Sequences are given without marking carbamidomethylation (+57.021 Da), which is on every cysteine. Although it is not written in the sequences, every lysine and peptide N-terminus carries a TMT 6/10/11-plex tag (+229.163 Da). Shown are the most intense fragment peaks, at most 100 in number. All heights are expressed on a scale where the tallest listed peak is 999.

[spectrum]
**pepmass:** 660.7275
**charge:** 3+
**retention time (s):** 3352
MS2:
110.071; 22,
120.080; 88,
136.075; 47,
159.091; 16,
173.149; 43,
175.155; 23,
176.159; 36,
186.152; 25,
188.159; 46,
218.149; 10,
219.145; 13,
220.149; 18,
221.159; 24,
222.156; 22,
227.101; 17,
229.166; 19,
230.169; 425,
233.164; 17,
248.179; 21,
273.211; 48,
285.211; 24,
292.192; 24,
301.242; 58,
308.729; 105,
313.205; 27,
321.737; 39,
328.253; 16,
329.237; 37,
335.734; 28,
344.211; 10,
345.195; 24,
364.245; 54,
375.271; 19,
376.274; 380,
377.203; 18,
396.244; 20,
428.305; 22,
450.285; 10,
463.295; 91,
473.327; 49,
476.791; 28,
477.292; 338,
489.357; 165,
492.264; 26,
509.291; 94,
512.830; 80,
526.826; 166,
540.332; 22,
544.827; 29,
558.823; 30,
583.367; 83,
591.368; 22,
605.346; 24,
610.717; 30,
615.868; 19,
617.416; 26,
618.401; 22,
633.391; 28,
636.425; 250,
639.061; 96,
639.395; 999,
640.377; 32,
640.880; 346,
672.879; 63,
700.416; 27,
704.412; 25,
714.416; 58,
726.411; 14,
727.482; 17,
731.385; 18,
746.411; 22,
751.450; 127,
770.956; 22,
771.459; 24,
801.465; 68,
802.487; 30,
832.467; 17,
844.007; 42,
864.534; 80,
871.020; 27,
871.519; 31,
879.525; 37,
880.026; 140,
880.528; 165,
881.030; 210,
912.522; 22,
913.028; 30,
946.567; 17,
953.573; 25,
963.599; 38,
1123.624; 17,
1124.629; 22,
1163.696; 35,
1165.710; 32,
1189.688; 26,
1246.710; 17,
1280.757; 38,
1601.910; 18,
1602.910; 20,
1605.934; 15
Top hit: M[+15.9949]KGPEVLDFIK
ID confidence: high, 99%
Close rivals: none
Modifications: oxidation on M1 | Chemical formula: C83[13C]12H157N16[15N]3O23S | Explained intensity: 45% | Backbone bonds with an ion: 9 of 10 | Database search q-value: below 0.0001 | Precursor neutral mass: 1979.161 Da | Order not fixed by the main ion series: P4-E5
Peak identities: 376.274 -> y1 | 489.357 -> y2 | 636.425 -> y3 | 751.450 -> y4 | 864.534 -> y5 | 963.599 -> y6 | 1189.688 -> y8 | 1246.710 -> y9 | 802.487 -> y10²⁺ | 377.203 -> b1 | 396.244 -> b3²⁺ | 509.291 -> b5²⁺ | 558.823 -> b6²⁺ | 672.879 -> b8²⁺ | 746.411 -> b9²⁺ | 946.567 -> y6-NH3 | 727.482 -> b3-CH4SO | 953.573 -> b5-CH4SO | 1280.757 -> b8-CH4SO | 639.395 -> prec-CH4SO³⁺ | 120.080 -> F immonium | 230.169 -> intact tag

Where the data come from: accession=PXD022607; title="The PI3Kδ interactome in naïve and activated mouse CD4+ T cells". Sample: Mus musculus. Sample details: material: CD4+ T cell blasts; extract: streptavidin affinity purification; mixed: p110δ-AviTag vs control pull-down, unstimulated vs TCR-stimulated. enzyme=trypsin. The fragmentation method was HCD, and the measurements were made on Q Exactive Plus.